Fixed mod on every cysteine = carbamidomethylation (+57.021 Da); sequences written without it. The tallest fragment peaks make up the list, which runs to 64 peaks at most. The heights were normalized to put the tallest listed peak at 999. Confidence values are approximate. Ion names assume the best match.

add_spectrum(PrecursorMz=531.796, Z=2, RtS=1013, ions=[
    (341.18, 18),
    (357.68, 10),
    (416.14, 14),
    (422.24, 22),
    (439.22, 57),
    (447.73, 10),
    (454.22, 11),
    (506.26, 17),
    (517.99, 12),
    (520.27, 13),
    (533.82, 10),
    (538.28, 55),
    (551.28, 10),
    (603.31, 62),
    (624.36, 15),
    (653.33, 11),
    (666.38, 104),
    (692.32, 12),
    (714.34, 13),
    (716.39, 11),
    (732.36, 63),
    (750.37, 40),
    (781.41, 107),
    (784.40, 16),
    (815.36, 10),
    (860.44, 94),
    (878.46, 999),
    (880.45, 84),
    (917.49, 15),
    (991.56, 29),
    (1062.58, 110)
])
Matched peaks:
ion	m/z
y(3) +YEK	439.22
y(4) +V	538.28
y(5) +K	666.38
y(6) +D	781.41
y(7) +P	878.46
y(8) +L	991.56
b(6)	624.36
y(4)-H2O	520.27
y(7)-H2O	860.44
precursor	1062.58
int DKVY	506.26
int PDKVY	603.31
int PDKVYE	732.36
Peptide candidates:
1. ALPDKVYEK (prob. 0.99)
Modifications: none
Formula: C49H79N11O15
Calculated monoisotopic mass: 1061.5757 Da
Intensity explained: 84%

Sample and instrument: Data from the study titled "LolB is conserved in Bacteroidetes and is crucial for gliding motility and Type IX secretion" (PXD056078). The sample is from Flavobacterium johnsoniae. Digestion protease: trypsin. The instrument used was timsTOF Pro.